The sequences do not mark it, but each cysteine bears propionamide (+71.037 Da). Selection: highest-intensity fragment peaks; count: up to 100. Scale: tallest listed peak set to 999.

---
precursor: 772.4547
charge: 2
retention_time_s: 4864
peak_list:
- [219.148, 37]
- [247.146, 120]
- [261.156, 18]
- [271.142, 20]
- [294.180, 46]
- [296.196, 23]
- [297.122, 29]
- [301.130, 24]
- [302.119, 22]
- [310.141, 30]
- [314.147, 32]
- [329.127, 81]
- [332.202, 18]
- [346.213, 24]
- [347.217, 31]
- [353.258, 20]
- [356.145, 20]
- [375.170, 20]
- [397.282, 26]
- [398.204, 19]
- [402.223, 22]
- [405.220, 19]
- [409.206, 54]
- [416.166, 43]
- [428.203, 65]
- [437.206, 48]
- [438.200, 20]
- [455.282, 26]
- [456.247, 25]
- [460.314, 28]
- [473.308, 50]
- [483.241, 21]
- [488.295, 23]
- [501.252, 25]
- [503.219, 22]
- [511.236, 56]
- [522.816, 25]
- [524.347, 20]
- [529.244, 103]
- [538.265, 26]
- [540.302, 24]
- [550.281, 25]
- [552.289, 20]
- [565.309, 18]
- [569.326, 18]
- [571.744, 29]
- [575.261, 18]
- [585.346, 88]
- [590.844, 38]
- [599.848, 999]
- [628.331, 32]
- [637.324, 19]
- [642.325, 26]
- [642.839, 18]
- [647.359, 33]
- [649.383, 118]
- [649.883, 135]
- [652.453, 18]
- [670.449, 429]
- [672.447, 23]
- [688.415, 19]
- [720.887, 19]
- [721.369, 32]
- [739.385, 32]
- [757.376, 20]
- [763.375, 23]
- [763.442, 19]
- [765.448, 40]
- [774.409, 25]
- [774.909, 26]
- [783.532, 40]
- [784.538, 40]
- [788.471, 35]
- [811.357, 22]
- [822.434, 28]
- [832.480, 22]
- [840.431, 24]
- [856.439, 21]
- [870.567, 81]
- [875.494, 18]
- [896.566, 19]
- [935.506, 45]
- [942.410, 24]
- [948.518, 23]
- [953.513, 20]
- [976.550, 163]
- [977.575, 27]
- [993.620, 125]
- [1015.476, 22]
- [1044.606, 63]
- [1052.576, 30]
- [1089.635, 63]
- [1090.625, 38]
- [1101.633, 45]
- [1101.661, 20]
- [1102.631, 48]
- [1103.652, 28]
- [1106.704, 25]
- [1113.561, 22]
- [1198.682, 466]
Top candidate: VFVPGCSIPLTIVK (0.99)
Mods: only the fixed ones; Molecular formula: C73H122N16O18S; Precursor mass error: +6.8 ppm; Backbone bonds with an ion: 8 of 13; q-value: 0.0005; Observed mass: 1542.895 Da; Specificity: one end was not made by the enzyme; Residues the ladder does not order: V1-F2, P9-L10, T11-K14
Annotated peaks: 219.148 -> a2, 247.146 -> b2, 329.127 -> int PGC, 346.213 -> b3, 375.170 -> int CSI, 460.314 -> y4, 522.816 -> y9++, 524.347 -> int PLTIV, 529.244 -> int PGCSI, 590.844 -> y11-H2O++, 599.848 -> y11++, 649.383 -> y12++, 649.883 -> y12++ isotope, 670.449 -> y6, 763.442 -> p-H2O++, 783.532 -> y7, 784.538 -> y7 isotope, 856.439 -> b8-H2O, 870.567 -> y8, 1044.606 -> y9, 1101.633 -> y10, 1102.631 -> y10 isotope, 1198.682 -> y11

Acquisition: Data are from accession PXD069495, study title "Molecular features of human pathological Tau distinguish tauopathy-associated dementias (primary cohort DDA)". Species sampled: Homo sapiens. Experimental condition: material: cerebral cortex; clinical group: chronic traumatic encephalopathy; extract: sarkosyl-insoluble fraction. Peptides were produced with trypsin as the protease. The instrument used was timsTOF Pro.